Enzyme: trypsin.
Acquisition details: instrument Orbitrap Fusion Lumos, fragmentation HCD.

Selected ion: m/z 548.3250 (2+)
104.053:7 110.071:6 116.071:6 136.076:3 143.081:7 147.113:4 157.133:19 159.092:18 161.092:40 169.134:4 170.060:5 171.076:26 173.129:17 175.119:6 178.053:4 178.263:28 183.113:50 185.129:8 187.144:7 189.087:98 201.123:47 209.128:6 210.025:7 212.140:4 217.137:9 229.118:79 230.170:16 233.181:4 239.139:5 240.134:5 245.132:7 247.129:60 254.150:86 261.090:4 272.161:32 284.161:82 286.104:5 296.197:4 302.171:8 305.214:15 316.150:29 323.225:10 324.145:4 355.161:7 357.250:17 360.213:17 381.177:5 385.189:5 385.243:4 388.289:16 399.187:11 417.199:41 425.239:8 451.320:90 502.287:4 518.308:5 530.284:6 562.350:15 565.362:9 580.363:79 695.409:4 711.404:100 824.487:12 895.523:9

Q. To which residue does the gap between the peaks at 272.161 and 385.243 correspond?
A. Between the peaks lies a gap of 113.082, matching leucine or isoleucine (L/I), for which the residue mass is 113.084.

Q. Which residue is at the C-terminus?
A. Lysine (K)

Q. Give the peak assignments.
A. 451.320 -> y1+; 580.363 -> y2+; 711.404 -> y3+; 824.487 -> y4+; 895.523 -> y5+; 201.123 -> b2+; 272.161 -> b3+; 385.243 -> b4+; 562.350 -> y2-H2O+; 183.113 -> b2-H2O+; 254.150 -> b3-H2O+; 173.129 -> a2+; 357.250 -> a4+; 157.133 -> internal-AI-CO; 185.129 -> internal-AI; 217.137 -> internal-IM-CO; 245.132 -> internal-IM; 261.090 -> internal-ME; 104.053 -> imm(M); 305.214 -> cleaved tag

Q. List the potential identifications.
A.
1. LSAIMEK[TMTpro] (prob. 98%)